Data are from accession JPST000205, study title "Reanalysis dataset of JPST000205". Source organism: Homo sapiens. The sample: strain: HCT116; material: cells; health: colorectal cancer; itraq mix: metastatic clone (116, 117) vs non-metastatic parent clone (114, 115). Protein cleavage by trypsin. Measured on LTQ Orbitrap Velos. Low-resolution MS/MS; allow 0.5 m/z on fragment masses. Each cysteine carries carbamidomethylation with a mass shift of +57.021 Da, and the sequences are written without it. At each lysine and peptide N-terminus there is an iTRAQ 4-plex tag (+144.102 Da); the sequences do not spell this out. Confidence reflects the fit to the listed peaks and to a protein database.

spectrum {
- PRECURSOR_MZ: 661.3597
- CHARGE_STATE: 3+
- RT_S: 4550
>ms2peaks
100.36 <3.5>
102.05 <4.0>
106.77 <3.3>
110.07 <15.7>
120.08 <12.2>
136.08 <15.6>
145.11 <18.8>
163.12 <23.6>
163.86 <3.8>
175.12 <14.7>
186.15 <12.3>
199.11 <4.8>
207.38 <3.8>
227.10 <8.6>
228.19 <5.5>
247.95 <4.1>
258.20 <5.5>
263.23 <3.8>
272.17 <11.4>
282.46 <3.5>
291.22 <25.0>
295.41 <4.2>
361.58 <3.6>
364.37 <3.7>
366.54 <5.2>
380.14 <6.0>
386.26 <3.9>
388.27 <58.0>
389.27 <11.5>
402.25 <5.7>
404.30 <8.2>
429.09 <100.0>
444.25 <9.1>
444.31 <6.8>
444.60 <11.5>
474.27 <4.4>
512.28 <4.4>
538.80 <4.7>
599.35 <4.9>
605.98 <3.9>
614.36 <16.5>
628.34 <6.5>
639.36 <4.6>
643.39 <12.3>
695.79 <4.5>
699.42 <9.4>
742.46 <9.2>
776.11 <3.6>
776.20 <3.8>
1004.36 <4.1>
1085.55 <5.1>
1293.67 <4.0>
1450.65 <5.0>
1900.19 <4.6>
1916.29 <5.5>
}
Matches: {"AKPAAEPATAGGQGTPGGR": "uncertain, 50%", "GINTLVTYDM(ox)VPEPK at M+1": "outside chance, 10%"}
Observed mass: 1981.057 Da
Marked peaks for the leading candidate:
| m/z | ion |
|---|---|
| 145.11 | y3^2+ |
| 175.12 | y1 |
| 272.17 | y3-NH3 |
| 364.37 | b5^2+ |
| 386.26 | y4 |
| 429.09 | y10^2+ or b6^2+ |
| 639.36 | b4-NH3 |
| 699.42 | y16^2+ |
| 1293.67 | b12-NH3 |